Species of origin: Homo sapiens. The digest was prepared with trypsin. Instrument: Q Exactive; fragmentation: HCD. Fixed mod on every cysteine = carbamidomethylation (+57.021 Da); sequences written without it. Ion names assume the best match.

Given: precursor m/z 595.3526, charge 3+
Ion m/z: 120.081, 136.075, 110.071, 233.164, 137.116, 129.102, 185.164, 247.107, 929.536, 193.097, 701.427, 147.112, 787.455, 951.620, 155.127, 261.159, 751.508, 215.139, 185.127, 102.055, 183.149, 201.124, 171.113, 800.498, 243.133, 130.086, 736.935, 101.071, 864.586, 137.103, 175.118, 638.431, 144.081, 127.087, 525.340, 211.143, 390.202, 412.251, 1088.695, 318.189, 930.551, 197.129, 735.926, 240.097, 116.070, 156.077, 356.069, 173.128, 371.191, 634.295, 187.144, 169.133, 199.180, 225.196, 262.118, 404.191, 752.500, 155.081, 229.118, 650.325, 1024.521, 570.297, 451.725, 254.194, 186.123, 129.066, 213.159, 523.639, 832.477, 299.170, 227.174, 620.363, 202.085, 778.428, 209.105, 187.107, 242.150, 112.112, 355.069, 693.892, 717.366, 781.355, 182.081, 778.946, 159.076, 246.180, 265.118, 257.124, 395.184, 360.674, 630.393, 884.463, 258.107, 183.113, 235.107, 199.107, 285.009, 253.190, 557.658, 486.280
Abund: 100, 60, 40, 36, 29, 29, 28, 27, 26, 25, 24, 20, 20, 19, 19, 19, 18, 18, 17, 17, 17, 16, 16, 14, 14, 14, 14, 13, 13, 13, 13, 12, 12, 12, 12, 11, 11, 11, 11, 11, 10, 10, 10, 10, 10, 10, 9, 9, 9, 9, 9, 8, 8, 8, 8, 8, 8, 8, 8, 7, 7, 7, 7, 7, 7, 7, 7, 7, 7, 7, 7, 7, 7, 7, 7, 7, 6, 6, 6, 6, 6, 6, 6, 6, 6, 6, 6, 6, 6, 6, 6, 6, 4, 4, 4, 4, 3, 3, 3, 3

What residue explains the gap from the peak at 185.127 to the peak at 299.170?
Here the gap is 114.043, a match for asparagine (N) with its residue mass of 114.043.

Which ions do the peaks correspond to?
imm Q: 101.07
imm H: 110.07
a2: 183.15
y1: 185.13
b2: 211.14
y2: 299.17
y3: 412.25
b9-H2O(2+): 451.73
y4: 525.34
y15(3+): 557.66
y5: 638.43
y13(2+): 736.94
y6: 751.51
y14-NH3(2+): 778.95
y14(2+): 787.46
y7: 864.59
y8: 951.62
y9: 1088.70

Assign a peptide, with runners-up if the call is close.
LPTGAQQHSILLLLNR[Label:13C(6)15N(4)] (prob. 99%)